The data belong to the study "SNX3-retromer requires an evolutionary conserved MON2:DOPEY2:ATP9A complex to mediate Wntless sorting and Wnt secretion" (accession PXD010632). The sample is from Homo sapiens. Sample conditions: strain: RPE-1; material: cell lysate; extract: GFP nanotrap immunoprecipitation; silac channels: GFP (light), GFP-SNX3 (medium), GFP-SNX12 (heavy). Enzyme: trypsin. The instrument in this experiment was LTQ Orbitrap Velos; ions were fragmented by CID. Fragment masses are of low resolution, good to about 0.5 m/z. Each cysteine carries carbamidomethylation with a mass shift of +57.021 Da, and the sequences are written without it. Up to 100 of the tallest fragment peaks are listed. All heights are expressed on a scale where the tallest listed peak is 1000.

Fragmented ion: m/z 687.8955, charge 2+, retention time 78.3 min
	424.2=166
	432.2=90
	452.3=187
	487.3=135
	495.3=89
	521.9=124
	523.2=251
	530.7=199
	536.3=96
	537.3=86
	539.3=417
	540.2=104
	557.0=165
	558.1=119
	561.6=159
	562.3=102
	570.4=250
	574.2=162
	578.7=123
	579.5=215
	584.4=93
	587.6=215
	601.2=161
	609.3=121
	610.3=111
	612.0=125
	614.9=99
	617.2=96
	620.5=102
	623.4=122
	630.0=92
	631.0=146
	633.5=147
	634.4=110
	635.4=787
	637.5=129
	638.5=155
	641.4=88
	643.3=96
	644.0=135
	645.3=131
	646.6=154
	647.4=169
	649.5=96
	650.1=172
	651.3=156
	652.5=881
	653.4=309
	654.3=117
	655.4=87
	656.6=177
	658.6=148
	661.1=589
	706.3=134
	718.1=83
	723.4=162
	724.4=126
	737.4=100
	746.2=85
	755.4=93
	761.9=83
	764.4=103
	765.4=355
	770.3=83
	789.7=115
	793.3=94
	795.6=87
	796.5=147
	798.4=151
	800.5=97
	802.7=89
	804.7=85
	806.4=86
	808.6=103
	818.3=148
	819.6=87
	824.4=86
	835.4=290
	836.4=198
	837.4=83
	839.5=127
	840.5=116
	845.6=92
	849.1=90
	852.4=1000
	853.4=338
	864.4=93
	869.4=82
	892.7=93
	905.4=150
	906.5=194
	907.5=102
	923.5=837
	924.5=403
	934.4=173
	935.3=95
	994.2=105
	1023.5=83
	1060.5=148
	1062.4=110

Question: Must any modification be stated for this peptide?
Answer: Yes, the peptide carries a heavy SILAC label on R13.

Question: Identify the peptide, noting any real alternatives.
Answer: SINHASLISALSR[Label:13C(6)]
Match confidence: very strong, 99%

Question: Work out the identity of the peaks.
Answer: 452.3 = y4, 523.2 = b5, 539.3 = y5, 540.2 = y5 13C, 652.5 = y6, 653.4 = y6 13C, 723.4 = b7, 765.4 = y7, 852.4 = y8, 853.4 = y8 13C, 923.5 = y9, 924.5 = y9 13C, 1060.5 = y10

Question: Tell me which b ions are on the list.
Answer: b5 and b7.

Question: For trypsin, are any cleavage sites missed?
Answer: Missed sites: 0.

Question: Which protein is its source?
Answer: Exportin-6 (XPO6, Q96QU8), residues 748 to 760.

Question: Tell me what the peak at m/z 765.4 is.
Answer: m/z 765.4 is y7: the last 7 residues (LISALSR), charge 1+.